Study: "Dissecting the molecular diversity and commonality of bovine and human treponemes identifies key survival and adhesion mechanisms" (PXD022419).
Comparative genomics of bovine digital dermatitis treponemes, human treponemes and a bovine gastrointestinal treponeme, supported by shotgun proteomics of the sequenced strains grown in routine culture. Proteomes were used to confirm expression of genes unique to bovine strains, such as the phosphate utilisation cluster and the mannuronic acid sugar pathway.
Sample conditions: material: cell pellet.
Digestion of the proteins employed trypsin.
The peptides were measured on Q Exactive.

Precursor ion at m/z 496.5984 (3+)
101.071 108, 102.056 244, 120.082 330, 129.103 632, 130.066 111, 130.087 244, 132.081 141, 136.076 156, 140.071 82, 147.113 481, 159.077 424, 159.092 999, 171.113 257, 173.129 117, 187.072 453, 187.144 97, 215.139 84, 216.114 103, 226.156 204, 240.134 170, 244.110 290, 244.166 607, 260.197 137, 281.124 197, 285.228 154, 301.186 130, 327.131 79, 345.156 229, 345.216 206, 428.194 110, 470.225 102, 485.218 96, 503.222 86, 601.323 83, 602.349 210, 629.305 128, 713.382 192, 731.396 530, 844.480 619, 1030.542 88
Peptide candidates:
1. IGETGWIEKETPK	99%
Chemical formula: C67H106N16O22
Intensity explained: 71%
Backbone bonds with an ion: 7 of 12
Observed mass: 1486.773 Da
Residues the ladder does not order: I1-G2, E3-W6, K9-E10
Peak annotations: 102.056 -> E immonium | 129.103 -> y1-H2O | 130.087 -> y1-NH3 | 147.113 -> y1 | 159.077 -> internal TG | 159.092 -> W immonium | 171.113 -> b2 | 187.072 -> internal GE | 216.114 -> internal GW-CO | 226.156 -> y2-H2O | 244.110 -> internal GW | 244.166 -> y2 | 345.156 -> internal TGW | 345.216 -> y3 | 602.349 -> y5 | 713.382 -> y6-H2O | 731.396 -> y6 | 844.480 -> y7